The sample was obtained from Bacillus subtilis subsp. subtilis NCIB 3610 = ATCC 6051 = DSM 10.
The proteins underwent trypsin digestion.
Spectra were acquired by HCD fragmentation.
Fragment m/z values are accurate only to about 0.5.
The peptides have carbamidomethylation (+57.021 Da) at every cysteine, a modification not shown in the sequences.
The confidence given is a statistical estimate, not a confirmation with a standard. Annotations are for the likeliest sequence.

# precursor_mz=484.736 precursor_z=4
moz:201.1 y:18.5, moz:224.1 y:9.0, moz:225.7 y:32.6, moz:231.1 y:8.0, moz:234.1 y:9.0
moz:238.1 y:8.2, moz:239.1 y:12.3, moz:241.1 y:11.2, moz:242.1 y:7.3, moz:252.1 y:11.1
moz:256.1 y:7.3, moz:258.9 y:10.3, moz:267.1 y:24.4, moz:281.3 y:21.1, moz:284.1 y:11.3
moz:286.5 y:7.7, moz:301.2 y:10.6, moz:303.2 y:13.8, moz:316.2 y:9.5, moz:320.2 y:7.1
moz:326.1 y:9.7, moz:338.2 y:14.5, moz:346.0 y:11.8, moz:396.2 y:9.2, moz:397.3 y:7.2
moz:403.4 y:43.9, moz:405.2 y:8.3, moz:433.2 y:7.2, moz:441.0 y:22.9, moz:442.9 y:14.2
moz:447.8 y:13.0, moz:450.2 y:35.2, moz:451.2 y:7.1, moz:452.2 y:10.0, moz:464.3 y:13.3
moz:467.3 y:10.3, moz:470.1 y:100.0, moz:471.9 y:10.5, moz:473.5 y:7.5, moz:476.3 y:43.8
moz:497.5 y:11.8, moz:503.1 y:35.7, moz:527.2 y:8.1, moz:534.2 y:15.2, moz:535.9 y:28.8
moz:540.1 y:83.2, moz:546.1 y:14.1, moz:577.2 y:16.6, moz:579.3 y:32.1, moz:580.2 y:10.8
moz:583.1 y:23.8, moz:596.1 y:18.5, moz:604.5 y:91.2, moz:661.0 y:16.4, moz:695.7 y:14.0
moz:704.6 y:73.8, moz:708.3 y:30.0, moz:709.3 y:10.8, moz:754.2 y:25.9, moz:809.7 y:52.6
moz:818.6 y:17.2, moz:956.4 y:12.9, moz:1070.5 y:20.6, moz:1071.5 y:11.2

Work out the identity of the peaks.
303.2 → y2 +KR
450.2 → y3 +F
225.7 → y3 2+
579.3 → y4 +E
708.3 → y5 +E
405.2 → y6 2+ +T
956.4 → y7 +F
1070.5 → y8 +N
535.9 → y8 2+
604.5 → y9 2+ +H
403.4 → y9 3+
661.0 → y10 2+ +L
704.6 → y11 2+ +S
470.1 → y11 3+
754.2 → y12 2+ +V
503.1 → y12 3+
818.6 → y13 2+ +E
301.2 → b3 +NGE
433.2 → y3-NH3
451.2 → y3 isotope
580.2 → y4 isotope
709.3 → y5 isotope
1071.5 → y8 isotope

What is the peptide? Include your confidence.
NGEEVSLHNFTEEFKR
Confidence: 0.99